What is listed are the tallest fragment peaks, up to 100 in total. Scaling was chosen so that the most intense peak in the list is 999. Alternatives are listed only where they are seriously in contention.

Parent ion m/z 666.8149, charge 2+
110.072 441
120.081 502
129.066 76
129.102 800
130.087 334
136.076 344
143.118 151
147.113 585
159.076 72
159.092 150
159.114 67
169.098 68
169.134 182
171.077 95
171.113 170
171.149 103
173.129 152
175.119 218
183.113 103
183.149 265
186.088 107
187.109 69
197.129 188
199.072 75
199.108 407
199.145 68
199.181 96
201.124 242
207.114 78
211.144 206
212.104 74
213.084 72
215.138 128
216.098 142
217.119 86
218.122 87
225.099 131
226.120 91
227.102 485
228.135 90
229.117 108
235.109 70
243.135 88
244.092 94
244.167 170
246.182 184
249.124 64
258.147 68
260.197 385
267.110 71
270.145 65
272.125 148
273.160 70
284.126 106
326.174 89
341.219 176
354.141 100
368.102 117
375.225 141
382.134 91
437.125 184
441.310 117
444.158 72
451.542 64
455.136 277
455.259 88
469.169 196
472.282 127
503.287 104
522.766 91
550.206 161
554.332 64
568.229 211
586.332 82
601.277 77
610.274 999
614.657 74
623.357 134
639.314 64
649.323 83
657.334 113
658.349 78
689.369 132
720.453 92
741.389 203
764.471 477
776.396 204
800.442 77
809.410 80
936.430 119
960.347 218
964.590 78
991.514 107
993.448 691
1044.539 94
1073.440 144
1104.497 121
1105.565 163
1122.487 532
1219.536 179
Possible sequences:
1. LPEGC[+57.0215]SWQDLK: near certain, 99%
Mods: carbamidomethylation on C5
Elemental formula: C58H89N15O19S
Calculated mass: 1331.6180 Da
Error: -2.1 ppm
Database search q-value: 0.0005
From protein: Serine/arginine (SR)-type shuttling mRNA binding protein NPL3 (NPL3, Q01560)
Location: 207-217
Species: Saccharomyces cerevisiae
Observed mass: 1331.615 Da
Explained peaks: 610.274 [y10 2+], 129.102 [y1-H2O], 993.448 [y8], 147.113 [y1], 1122.487 [y9], 260.197 [y2], 130.087 [y1-NH3], 183.149 [a2], 211.144 [b2], 776.396 [y6], 1219.536 [y10], 159.092 [immonium W], 1073.440 [b9], 375.225 [y3], 689.369 [y5], 936.430 [y7], 284.126 [PEG internal], 503.287 [y4], 601.277 [y10-H2O 2+], 444.158 [PEGC[+57.0215] internal]

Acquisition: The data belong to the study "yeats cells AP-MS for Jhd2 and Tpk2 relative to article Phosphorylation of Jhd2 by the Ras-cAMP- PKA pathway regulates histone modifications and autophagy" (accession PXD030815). This sample is of Saccharomyces cerevisiae origin. Sample details: material: affinity-purified protein complexes from cell lysate; medium: YPD rich medium; time: grown to OD600 1.0; extract: anti-FLAG or IgG bead affinity purification, on-bead trypsin digest. Proteins were subjected to digestion with trypsin. Fragmentation by HCD; spectra measured on Q Exactive HF.